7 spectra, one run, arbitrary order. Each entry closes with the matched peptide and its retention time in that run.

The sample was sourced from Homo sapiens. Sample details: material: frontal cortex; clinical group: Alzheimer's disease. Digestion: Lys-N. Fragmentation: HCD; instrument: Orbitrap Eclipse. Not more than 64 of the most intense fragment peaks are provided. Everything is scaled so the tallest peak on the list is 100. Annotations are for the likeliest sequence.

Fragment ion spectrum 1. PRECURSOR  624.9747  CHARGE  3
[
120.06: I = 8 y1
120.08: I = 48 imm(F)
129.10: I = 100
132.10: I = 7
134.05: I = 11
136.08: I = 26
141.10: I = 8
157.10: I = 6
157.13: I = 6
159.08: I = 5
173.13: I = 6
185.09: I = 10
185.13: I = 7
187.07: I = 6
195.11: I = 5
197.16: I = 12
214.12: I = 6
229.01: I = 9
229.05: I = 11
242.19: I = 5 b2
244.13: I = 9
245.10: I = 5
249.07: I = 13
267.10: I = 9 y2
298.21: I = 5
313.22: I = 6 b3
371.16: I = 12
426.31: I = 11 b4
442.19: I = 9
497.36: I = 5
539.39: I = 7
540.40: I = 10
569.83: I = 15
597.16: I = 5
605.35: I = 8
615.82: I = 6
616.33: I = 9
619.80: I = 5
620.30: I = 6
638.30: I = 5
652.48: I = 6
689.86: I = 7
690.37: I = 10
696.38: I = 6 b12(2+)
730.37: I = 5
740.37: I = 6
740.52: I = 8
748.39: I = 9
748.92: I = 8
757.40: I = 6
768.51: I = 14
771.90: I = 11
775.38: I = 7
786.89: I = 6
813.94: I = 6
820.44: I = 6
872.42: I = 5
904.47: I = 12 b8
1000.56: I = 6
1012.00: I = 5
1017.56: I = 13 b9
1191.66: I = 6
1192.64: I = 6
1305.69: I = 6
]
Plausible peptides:
1) KLAIFTDDIKMDSQM(ox)T, 90%
2) KLAIFTDDIKM(ox)DSQMT, 5%
The doubt is over which residue is modified.
Eluted at 72.7 min

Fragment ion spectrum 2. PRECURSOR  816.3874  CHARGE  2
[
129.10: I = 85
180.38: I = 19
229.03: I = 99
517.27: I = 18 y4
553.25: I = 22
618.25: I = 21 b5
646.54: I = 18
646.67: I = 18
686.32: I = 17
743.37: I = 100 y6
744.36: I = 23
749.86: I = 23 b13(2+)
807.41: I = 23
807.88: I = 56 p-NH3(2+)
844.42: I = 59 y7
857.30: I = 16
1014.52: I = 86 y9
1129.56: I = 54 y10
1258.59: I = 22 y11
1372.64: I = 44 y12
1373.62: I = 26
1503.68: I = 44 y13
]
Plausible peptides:
1) KMNEDGLTPEQRVD, 99%
Eluted at 36.3 min

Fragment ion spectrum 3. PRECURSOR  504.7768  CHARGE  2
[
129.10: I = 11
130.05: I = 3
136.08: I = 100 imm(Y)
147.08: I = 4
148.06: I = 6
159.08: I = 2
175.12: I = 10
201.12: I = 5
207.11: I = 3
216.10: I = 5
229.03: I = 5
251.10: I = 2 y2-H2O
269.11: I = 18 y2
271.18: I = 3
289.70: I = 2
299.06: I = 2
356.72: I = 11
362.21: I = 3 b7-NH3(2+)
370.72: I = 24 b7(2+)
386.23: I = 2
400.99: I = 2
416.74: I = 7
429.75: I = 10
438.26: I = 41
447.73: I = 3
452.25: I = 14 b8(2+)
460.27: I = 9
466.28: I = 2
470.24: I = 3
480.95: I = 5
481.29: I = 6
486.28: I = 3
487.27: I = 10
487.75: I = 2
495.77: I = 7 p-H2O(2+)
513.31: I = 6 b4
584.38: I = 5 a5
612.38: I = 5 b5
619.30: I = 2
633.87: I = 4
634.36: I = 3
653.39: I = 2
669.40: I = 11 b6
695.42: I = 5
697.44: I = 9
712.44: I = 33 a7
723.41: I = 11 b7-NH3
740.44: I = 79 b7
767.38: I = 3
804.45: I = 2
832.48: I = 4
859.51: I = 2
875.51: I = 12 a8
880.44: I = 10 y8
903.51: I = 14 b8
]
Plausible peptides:
1) KLRDVGAYS, 99%
Eluted at 24.6 min

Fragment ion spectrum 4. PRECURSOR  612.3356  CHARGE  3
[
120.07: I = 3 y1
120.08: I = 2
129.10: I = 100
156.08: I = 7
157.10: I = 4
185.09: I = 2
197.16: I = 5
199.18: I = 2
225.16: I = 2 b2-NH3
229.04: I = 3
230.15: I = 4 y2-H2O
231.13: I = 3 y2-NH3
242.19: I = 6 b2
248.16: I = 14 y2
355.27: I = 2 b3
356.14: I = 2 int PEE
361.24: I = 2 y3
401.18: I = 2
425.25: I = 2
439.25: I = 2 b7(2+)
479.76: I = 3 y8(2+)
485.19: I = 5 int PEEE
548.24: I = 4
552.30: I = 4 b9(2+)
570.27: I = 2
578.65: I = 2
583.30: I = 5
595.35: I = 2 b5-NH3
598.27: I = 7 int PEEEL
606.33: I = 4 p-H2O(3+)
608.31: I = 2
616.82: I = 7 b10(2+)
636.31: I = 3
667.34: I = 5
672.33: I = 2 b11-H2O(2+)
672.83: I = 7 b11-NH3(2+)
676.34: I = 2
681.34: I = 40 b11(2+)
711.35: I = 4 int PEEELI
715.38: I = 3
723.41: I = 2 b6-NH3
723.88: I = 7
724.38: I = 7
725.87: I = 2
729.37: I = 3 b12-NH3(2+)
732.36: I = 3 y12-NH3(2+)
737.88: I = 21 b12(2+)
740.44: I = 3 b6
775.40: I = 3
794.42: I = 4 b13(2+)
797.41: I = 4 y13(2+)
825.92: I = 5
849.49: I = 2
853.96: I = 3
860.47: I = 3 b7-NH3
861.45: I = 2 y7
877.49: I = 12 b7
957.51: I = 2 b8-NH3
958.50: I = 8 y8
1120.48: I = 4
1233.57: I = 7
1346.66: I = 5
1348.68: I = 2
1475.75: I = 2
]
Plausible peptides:
1) KLIQEQHPEEELIKT, 99%
Eluted at 45.7 min

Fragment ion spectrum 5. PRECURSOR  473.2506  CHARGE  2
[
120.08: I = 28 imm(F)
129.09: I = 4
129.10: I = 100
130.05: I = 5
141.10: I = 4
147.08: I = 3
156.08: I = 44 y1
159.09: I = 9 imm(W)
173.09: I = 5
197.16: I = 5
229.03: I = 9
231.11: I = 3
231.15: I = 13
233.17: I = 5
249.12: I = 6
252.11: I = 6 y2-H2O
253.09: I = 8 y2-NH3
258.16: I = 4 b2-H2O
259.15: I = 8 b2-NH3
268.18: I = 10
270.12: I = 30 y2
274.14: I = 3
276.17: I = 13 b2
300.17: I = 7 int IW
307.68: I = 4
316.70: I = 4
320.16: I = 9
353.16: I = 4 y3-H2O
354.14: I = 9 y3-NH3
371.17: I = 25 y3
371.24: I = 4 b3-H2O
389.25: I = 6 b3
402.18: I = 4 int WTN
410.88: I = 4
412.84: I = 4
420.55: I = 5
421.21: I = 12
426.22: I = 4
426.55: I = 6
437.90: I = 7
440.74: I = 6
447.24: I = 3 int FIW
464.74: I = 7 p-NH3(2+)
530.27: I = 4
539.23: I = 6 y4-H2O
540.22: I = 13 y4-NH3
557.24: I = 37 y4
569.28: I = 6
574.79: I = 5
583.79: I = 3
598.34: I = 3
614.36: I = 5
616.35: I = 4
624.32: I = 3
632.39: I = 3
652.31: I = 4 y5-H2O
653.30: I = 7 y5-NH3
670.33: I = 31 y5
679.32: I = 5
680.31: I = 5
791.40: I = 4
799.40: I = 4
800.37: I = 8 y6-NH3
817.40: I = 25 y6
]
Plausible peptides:
1) KFIWTNH, 99%
Eluted at 39.9 min

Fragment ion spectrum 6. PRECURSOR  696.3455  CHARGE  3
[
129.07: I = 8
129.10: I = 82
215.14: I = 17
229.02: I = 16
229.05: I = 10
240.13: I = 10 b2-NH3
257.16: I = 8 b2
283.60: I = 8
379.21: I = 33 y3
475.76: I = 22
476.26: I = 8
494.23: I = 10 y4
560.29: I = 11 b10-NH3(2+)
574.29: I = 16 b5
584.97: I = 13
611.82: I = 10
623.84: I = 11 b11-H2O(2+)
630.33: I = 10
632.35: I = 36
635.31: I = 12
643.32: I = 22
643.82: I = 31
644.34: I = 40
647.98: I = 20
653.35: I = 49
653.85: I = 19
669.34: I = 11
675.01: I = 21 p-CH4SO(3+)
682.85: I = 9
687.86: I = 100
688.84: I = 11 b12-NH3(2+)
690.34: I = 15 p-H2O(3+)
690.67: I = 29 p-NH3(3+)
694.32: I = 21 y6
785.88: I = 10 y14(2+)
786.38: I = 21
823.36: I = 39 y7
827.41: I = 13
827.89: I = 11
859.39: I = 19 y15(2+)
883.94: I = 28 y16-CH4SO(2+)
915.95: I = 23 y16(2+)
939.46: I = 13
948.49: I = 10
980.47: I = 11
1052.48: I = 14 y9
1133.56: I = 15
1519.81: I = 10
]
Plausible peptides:
1) KQIM(ox)GGFKETKEAEDGFR, 99%
Eluted at 31.5 min

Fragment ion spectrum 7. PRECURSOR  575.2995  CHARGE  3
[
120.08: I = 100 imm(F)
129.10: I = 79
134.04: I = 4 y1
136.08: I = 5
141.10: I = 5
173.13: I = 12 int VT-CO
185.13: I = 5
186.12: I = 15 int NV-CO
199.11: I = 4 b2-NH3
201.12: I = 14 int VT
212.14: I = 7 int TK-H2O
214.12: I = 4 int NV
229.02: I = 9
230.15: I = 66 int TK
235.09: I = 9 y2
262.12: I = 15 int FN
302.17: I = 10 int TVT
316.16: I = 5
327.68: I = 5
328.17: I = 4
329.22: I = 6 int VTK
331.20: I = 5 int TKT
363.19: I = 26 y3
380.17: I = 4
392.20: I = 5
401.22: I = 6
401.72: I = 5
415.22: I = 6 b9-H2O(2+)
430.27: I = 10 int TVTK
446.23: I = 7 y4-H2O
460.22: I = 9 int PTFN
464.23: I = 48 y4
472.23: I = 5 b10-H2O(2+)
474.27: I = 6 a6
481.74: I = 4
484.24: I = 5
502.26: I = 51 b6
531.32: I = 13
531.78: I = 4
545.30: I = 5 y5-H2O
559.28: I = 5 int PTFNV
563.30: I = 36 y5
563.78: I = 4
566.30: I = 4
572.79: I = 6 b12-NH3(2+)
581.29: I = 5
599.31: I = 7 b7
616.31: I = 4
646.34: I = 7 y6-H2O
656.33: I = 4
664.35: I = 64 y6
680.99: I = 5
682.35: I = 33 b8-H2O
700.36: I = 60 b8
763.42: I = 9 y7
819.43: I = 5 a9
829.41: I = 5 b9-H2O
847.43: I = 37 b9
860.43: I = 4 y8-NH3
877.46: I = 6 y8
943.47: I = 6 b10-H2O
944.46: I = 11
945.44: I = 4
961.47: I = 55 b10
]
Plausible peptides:
1) KSTGGAPTFNVTVTKTD, 99%
Eluted at 46.4 min